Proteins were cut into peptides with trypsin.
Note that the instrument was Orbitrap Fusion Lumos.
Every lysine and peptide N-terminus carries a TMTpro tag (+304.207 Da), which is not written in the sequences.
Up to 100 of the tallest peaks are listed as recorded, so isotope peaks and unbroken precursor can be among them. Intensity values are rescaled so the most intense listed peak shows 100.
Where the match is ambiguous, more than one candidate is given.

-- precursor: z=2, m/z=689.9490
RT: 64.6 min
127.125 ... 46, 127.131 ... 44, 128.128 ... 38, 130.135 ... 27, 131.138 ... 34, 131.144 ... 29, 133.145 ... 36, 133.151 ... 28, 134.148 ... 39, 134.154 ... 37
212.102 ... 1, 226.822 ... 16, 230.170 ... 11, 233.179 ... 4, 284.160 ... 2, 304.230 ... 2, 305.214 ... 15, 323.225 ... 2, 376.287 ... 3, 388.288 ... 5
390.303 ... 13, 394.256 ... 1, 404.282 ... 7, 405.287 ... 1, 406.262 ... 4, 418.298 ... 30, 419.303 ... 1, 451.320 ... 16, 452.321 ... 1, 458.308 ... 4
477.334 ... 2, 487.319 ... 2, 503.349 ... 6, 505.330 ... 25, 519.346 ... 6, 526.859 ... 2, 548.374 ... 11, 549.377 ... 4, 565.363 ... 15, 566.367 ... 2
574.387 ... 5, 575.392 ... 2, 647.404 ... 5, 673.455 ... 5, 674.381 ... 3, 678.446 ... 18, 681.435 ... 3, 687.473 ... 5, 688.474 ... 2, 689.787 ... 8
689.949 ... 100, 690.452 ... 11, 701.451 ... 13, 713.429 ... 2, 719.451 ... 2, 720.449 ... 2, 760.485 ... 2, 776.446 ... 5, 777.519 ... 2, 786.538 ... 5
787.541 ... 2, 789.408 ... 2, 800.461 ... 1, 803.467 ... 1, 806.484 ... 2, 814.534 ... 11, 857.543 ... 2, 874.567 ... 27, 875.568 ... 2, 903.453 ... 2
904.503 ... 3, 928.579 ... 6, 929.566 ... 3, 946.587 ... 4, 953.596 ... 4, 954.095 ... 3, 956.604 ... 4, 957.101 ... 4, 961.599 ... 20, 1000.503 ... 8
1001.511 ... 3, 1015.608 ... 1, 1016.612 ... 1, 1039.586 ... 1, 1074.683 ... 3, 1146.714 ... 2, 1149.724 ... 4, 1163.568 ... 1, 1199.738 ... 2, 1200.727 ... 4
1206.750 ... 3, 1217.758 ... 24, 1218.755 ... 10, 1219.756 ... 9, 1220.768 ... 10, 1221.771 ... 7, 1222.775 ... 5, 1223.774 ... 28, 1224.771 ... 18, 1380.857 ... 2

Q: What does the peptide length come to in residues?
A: It contains 7 residues.

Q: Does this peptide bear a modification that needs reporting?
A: No, none to report.

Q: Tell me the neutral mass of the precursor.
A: (m/z − 1.00728) × 2 = 1377.883 Da.

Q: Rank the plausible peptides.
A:
#1 LSPVLNK (0.99)

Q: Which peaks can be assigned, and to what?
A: 127.13 reporter; 127.13 reporter; 128.13 reporter; 130.14 reporter; 131.14 reporter; 131.14 reporter; 133.15 reporter; 133.15 reporter; 134.15 reporter; 134.15 reporter; 284.16 int SPV; 305.21 whole tag; 390.30 a1; 418.30 b1; 419.30 b1 M+1; 451.32 y1; 452.32 y1 M+1; 477.33 a2; 487.32 b2-H2O; 505.33 b2; 565.36 y2; 566.37 y2 M+1; 574.39 a3; 575.39 a3 M+1; 673.46 a4; 678.45 y3; 681.44 precursor-NH3++; 689.95 precursor++; 690.45 precursor++ M+1; 701.45 b4; 760.49 y4-NH3; 777.52 y4; 786.54 a5; 787.54 a5 M+1; 814.53 b5; 857.54 y5-NH3; 874.57 y5; 875.57 y5 M+1; 928.58 b6; 961.60 y6
Likely also present: TLQEQYPNDTDLLGR/3 at m/z 689.69, with 458.31 y4; 519.35 b2; 647.40 b3; 674.38 y6; 776.45 b4; 789.41 y7; 903.45 y8; 904.50 b5; 1000.50 y9; 1163.57 y10